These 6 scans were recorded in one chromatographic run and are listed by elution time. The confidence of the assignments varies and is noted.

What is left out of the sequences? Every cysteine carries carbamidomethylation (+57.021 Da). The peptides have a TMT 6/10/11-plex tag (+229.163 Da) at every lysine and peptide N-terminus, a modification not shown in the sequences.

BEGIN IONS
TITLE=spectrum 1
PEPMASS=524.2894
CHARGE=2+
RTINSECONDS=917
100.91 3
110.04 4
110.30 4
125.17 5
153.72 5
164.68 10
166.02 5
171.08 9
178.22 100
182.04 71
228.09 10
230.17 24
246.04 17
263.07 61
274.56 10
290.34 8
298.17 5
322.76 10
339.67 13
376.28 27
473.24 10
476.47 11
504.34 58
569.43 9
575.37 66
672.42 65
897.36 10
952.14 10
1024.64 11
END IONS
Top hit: no peptide assigned

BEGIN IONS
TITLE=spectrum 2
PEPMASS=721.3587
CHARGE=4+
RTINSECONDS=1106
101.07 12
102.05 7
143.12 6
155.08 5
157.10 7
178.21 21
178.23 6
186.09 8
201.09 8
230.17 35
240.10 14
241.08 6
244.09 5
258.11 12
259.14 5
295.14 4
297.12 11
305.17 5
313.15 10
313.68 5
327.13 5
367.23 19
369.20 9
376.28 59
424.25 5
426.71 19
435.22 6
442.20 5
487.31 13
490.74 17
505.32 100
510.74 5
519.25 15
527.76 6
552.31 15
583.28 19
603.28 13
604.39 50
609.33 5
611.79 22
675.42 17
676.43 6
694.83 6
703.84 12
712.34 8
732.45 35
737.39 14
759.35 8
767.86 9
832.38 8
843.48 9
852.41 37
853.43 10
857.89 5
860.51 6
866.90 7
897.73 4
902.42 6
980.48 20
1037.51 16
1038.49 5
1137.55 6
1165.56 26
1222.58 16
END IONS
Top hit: unidentified

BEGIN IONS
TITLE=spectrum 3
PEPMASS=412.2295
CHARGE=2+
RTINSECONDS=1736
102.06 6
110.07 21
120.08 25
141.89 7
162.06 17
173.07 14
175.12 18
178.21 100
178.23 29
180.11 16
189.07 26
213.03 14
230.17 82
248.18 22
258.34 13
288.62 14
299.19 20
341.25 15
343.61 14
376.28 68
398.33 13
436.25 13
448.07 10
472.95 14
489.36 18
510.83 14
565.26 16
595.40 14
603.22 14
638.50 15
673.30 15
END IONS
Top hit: no reliable match

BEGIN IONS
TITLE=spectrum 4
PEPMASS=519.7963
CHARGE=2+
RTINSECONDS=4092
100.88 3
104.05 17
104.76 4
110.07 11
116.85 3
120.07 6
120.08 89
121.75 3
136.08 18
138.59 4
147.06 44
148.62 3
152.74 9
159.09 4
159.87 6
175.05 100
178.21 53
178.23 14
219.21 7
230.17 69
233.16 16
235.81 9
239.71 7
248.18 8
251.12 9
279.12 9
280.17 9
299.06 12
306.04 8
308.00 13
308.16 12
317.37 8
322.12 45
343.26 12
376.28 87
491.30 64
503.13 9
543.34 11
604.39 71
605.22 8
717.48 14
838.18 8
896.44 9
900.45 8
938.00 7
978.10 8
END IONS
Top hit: no peptide assigned

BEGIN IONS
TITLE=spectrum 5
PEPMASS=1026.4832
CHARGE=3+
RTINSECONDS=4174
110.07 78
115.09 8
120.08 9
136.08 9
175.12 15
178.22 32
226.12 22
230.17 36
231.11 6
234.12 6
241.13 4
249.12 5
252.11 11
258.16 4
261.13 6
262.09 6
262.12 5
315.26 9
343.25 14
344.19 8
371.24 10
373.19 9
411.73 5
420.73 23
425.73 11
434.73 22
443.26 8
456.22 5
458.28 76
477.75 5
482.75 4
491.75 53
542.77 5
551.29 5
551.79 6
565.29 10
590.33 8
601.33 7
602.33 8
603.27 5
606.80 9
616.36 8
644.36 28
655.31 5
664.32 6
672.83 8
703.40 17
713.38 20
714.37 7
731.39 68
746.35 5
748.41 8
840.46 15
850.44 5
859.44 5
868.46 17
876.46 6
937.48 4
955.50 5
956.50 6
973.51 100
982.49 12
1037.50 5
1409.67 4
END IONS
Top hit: LDWSHNFTNM[Oxidation]LGYTDPQFTELM[Oxidation]R (0.99)
Intensity explained: 79%; Bonds covered: 11 of 22; Order taken from the database: T8-N9, L11-D15, P16-M22
Peak assignments:
110.07	immonium H
120.08	immonium F
136.08	immonium Y
175.12	y1
226.12	PQ internal
230.17	whole tag
231.11	FT-H2O internal
234.12	NF-CO internal
249.12	FT internal
252.11	HN internal
258.16	y2-CH4SO
261.13	M[Oxidation]L internal
262.09	NM[Oxidation] internal
262.12	NF internal
315.26	a1
343.25	b1
371.24	y3-CH4SO
373.19	PQF internal
425.73	b5-H2O(2+)
434.73	b5(2+)
458.28	b2
482.75	b6-H2O(2+)
491.75	b6(2+)
565.29	b7(2+)
603.27	PQFTE internal
606.80	b8-H2O(2+)
616.36	a3
644.36	b3
664.32	b9-NH3(2+)
672.83	b9(2+)
713.38	b4-H2O
731.39	b4
746.35	b10(2+)
840.46	a5
850.44	b5-H2O
868.46	b5
876.46	y7-CH4SO
973.51	y8-CH4SO
982.49	b6
1037.50	y8
1409.67	y12-CH4SO

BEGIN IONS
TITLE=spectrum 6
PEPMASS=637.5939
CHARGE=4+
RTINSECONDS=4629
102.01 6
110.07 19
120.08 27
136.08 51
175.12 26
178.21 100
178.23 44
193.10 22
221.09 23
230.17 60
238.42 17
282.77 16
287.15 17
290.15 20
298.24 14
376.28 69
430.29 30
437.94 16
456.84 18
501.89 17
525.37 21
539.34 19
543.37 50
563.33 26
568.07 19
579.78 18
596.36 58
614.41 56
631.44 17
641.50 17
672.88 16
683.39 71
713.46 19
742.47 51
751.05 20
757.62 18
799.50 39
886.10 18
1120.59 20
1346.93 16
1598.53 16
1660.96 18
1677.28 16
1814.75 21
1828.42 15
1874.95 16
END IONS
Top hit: VTIAQGYDALSSMANISGYK (0.90)
Intensity explained: 41%; Bonds covered: 8 of 19; Order taken from the database: V1-T2, G6-I16
Peak assignments:
136.08	immonium Y
230.17	whole tag
376.28	y1
430.29	b2
525.37	b3-H2O
539.34	y2
543.37	b3
596.36	y3
614.41	b4
683.39	y4
742.47	b5

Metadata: The material is from Mus musculus. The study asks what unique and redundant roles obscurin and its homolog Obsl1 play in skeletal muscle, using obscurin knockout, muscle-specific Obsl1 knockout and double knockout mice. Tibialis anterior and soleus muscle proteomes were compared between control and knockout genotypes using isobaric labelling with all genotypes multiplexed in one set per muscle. Experimental condition: run type: fraction series; material: soleus muscle. The digest was prepared with trypsin. The spectra come from LTQ Orbitrap Elite, and fragmentation was by HCD.